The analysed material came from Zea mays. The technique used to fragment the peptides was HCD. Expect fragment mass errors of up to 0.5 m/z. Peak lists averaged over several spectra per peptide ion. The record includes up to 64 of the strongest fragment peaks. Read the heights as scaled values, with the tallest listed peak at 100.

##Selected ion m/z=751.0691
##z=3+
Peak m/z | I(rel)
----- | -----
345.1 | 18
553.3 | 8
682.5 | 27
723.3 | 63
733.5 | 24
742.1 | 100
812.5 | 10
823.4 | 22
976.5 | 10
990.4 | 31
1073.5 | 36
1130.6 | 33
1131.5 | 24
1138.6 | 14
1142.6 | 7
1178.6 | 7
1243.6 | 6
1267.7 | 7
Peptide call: HIQSDAAVVSIGPSLDSSAVVAK, probability 0.60
Peak annotations:
| m/z | ion |
|---|---|
| 553.3 | a5 |
| 723.3 | b7 |
| 976.5 | y10 |
| 990.4 | b10-H2O |
| 1073.5 | y11 |
| 1130.6 | y12 |
| 1131.5 | y12 isotope |
| 1178.6 | b12 |
| 1243.6 | y13 |